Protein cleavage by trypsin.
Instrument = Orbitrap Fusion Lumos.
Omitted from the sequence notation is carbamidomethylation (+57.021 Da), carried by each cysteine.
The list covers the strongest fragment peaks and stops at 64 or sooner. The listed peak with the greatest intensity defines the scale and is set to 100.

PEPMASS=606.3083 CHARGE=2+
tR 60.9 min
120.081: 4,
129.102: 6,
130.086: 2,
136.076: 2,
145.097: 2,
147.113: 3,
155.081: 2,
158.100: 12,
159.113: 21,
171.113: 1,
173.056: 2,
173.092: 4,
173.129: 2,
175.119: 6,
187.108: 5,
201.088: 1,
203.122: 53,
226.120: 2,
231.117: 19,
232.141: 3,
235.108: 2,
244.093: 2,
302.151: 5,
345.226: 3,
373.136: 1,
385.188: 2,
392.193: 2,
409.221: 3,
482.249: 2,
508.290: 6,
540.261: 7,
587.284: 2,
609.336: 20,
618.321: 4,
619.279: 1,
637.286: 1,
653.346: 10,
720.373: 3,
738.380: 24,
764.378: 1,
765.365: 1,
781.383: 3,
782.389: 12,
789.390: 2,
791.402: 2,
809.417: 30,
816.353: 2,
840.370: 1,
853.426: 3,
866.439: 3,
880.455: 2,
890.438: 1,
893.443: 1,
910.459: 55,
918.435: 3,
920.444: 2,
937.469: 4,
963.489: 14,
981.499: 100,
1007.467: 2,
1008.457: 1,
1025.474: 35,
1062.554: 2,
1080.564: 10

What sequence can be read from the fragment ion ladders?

Precursor m/z 606.3083, charge 2+, neutral mass 1210.602 Da.

With water plus a proton (19.018) as the starting point, the y ladder from the C-terminus reads:
y1 175.119: +156.101 = R
y2 232.141: +57.022 = G
y3 345.226: +113.085 = L/I
y4 508.290: +163.064 = Y
y5 609.336: +101.046 = T
y6 738.380: +129.044 = E
y7 809.417: +71.037 = A
y8 910.459: +101.042 = T
y9 981.499: +71.040 = A
y10 1080.564: +99.065 = V
MH+ - last y ion: 131.05 = M

We read the b series from the N-terminus, starting from a proton (1.007):
b2 231.117: +230.110 = a gap, perhaps E + T, or M + V
b3 302.151: +71.034 = A

MVATAETYLGR, calculated mass 1210.602 Da, is the peptide that was matched. Note that the steps do not separate L from I.

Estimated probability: 99%
Annotation: y1 175.119, y2 232.141, y3 345.226, y4 508.290, y5 609.336, y6 738.380, y7 809.417, y8 910.459, y9 981.499, y10 1080.564, b2 231.117, b3 302.151, y6-18 720.373, y7-18 791.402, y8-17 893.443, y9-18 963.489, y9-18^2+ 482.249, y10-18 1062.554, b4-18 385.188, a2 203.122, int. AT-28 145.097, int. AT-18 155.081, int. VA 171.113, int. AT 173.092, int. AE 201.088, immonium Y 136.076